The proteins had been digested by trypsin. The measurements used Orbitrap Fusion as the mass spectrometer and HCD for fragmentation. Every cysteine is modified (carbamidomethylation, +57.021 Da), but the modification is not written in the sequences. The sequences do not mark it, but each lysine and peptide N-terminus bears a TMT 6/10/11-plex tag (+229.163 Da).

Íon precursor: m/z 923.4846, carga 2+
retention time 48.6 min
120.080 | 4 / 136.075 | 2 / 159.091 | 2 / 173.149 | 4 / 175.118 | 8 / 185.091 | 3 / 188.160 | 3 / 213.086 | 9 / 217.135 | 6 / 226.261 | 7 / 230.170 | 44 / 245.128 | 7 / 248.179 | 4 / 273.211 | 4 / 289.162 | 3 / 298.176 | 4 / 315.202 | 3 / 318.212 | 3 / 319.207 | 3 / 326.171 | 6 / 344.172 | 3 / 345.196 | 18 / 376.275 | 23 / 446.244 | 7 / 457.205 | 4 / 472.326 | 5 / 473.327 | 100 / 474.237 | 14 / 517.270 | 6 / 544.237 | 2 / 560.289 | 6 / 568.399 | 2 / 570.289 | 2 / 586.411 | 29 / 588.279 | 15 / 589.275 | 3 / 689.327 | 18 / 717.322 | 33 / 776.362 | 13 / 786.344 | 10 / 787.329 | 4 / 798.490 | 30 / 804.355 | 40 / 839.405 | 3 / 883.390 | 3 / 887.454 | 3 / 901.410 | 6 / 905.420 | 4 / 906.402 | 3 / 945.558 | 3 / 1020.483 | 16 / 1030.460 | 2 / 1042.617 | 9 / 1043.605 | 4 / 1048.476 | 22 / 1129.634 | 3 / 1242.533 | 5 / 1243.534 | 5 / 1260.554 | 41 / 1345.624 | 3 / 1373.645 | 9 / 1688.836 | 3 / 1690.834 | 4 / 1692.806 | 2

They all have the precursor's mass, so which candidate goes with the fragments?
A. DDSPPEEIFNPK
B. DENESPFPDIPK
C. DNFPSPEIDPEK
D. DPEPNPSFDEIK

Best fit: B

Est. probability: 0.99
Fragment ions: immonium F (120.080); int SP (185.091); int PD (213.086); cleaved tag (230.170); int PF (245.128); int PDI (326.171); b1 (345.196); y1 (376.275); a2 (446.244); int PFPD (457.205); y2 (473.327); b2 (474.237); a3 (560.289); y3-H2O (568.399); int PFPDI (570.289); y3 (586.411); b3 (588.279); a4 (689.327); b4 (717.322); a5 (776.362); b5-H2O (786.344); b5-NH3 (787.329); y5 (798.490); b5 (804.355); b6-H2O (883.390); b6 (901.410); y6 (945.558); a7 (1020.483); b7-H2O (1030.460); y7 (1042.617); b7 (1048.476); y8 (1129.634); b9-H2O (1242.533); b9-NH3 (1243.534); b9 (1260.554); b10 (1373.645)